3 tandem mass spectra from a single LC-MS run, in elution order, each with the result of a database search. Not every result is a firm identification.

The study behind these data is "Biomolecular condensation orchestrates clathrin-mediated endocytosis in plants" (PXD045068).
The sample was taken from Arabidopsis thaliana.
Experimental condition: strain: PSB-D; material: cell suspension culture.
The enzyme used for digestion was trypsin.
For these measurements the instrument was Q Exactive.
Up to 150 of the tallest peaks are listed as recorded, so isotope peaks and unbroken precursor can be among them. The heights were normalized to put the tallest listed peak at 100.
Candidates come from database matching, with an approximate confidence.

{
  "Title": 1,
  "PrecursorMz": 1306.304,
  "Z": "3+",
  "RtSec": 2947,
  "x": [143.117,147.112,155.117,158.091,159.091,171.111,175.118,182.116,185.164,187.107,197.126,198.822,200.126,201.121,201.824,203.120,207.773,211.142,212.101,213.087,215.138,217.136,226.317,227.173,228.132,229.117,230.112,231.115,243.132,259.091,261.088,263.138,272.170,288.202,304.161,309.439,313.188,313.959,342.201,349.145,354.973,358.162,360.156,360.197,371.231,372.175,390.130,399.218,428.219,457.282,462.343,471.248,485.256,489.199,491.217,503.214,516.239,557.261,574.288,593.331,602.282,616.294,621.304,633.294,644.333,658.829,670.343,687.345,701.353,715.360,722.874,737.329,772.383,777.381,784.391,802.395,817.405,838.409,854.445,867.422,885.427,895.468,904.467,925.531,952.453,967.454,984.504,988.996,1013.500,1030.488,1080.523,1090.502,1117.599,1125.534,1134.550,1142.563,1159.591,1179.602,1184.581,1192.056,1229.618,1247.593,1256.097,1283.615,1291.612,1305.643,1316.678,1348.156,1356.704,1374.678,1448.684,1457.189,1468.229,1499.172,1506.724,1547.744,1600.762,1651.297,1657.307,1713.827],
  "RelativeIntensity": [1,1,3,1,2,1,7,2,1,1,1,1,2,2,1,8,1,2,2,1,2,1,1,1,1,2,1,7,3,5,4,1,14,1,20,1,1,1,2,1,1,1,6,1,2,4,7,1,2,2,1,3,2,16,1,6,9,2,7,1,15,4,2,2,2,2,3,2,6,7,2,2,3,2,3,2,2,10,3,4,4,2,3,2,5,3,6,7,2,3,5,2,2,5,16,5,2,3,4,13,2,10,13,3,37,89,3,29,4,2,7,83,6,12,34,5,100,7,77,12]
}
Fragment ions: 175.118 is y_1, 304.161 is y_2, 516.239 is y_4, 644.333 is y_5, 701.353 is y_6, 838.409 is y_7, 967.454 is y_8, 1179.602 is y_10, 658.829 is y_11²⁺, 988.996 is y_17²⁺, 1134.550 is y_19²⁺, 1192.056 is y_20²⁺, 1256.097 is y_21²⁺, 1291.612 is y_22²⁺, 1348.156 is y_23²⁺, 1457.189 is y_25²⁺, 1506.724 is y_26²⁺, 1600.762 is y_28²⁺, 1657.307 is y_29²⁺, 231.115 is b_2, 360.156 is b_3, 489.199 is b_4, 602.282 is b_5, 715.360 is b_6, 802.395 is b_7, 158.091 is y_1-NH3, 1247.593 is y_21-NH3²⁺, 1448.684 is y_25-NH3²⁺, 784.391 is b_7-H2O, 885.427 is b_8-H2O, 984.504 is b_9-H2O, 203.120 is a_2, 574.288 is a_5, 187.107 is internal-VS, 201.121 is internal-LS, 213.087 is internal-PD, 215.138 is internal-EI-CO, 227.173 is internal-IL, 228.132 is internal-VQ, 243.132 is internal-EI, 259.091 is internal-EE, 261.088 is internal-ME, 263.138 is internal-YV, 342.201 is internal-VLE, 349.145 is internal-QYG, 372.175 is internal-EEI, 390.130 is internal-MEE, 485.256 is internal-EEIL, 503.214 is internal-MEEI
Hits:
1) VMEEILSTVSMLAQDQYGNYVVQHVLEHGKPDER with an M+2 precursor (confidence 0.99)
Theoretical neutral mass: 3913.8979 Da | Cleavages seen: 23 of 33 | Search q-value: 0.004

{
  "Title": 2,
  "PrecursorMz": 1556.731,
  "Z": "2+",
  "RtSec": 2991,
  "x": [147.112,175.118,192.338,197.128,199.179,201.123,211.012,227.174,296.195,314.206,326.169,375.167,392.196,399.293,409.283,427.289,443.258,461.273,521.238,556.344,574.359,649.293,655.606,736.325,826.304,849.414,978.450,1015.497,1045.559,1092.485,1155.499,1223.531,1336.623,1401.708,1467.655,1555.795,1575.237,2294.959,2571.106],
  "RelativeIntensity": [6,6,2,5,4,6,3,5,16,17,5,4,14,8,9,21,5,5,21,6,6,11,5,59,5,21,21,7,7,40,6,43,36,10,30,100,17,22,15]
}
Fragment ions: 147.112 is y_1, 392.196 is y_3, 521.238 is y_4, 649.293 is y_5, 736.325 is y_6, 849.414 is y_7, 978.450 is y_8, 1092.485 is y_9, 1223.531 is y_10, 1336.623 is y_11, 1467.655 is y_12, 201.123 is b_2, 314.206 is b_3, 427.289 is b_4, 1045.559 is b_9, 1401.708 is b_12, 375.167 is y_3-NH3, 296.195 is b_3-H2O, 409.283 is b_4-H2O, 399.293 is a_4, 199.179 is internal-LL-CO, 227.174 is internal-LL
Hits:
1) ISLLLFENDDQLDQMLMNEISQENMK with an M+1 precursor (confidence 0.65)
2) ISLLLFENDDQLDQ[+0.9840]MLMNEISQENMK (confidence 0.15)
3) ISLLLFENDDQ[+0.9840]LDQMLMNEISQENMK (confidence 0.10)
4) ISLLLFEN[+0.9840]DDQLDQMLMNEISQENMK (confidence 0.05)
The extra dalton could be deamidation or an isotope peak.

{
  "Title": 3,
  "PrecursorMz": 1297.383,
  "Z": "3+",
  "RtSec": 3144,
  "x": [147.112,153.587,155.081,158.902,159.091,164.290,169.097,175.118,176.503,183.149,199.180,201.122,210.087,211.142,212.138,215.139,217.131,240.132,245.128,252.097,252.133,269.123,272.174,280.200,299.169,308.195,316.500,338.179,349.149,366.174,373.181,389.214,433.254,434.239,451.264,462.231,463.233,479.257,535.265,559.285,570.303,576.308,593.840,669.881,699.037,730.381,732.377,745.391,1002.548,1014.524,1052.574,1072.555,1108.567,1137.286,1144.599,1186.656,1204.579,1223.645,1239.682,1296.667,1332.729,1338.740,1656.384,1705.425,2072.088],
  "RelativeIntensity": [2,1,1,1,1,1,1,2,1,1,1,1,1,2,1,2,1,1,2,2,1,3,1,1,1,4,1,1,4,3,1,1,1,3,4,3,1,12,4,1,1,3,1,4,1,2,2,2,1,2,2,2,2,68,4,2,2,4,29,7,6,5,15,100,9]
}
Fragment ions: 147.112 is y_1, 1186.656 is y_10, 2072.088 is y_18, 1705.425 is y_31²⁺, 1239.682 is y_34³⁺, 269.123 is b_3, 366.174 is b_4, 479.257 is b_5, 576.308 is b_6, 730.381 is b_8, 1223.645 is b_12, 252.097 is b_3-NH3, 349.149 is b_4-NH3, 462.231 is b_5-NH3, 559.285 is b_6-NH3, 338.179 is a_4, 451.264 is a_5, 155.081 is internal-GP, 183.149 is internal-PL-CO, 211.142 is internal-PL, 215.139 is internal-LT, 217.131 is internal-PF-CO, 245.128 is internal-PF, 252.133 is internal-GPP, 308.195 is internal-PPL, 535.265 is internal-PPGPW, 159.091 is imm W, 463.233 is b_5-NH3 13C
Hits:
1) NGPPLPPGPWPLPIVGNLPFLNSDVLHTQFQALTLK with an M+2 precursor (confidence 0.90)
Theoretical neutral mass: 3887.1138 Da | Cleavages seen: 10 of 35 | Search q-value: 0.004